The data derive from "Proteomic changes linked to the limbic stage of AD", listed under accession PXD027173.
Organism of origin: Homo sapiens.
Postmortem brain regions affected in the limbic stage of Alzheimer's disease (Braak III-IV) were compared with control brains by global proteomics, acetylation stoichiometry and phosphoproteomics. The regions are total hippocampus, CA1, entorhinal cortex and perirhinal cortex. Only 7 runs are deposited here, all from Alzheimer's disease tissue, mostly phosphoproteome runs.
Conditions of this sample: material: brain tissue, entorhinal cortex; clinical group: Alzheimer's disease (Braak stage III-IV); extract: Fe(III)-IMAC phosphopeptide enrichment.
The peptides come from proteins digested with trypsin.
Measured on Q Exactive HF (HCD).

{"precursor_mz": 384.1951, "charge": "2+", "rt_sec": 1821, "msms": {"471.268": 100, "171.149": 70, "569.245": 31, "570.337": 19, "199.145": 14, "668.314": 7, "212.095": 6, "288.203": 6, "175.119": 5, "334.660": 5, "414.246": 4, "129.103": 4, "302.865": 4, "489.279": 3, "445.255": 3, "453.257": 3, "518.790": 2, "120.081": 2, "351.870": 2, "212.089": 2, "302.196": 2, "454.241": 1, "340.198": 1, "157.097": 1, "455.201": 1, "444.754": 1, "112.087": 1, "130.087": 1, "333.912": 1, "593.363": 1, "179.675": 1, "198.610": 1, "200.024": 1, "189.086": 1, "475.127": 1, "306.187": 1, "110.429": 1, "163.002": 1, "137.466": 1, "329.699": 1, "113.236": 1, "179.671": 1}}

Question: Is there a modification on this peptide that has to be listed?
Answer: Yes: phosphorylation on S5.

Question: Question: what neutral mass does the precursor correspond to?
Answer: Subtract 1.00728 from the m/z and multiply the result by 2: 766.376 Da.

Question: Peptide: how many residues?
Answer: Peptide length = 7 residues.

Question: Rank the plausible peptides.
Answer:
  VVGGS(ph)LR	almost certain, 99%

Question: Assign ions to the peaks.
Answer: y1 175.119, y2 288.203, y3 455.201, y5 569.245, y6 668.314, y6 2+ 334.660, b2 199.145, y4-H3PO4 414.246, y5-H3PO4 471.268, y6-H3PO4 570.337, a2 171.149, int(VG-CO) 129.103, int(VG) 157.097, R-NH3 immonium 112.087

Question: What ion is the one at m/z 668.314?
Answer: The signal at m/z 668.314 is annotated y6: the last 6 residues (VGGSLR), charge 1+.

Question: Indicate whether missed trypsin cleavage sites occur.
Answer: Missed sites: 0.

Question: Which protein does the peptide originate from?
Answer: Tyrosine-protein phosphatase non-receptor type 1 (PTPN1, P18031), residues 374 to 380.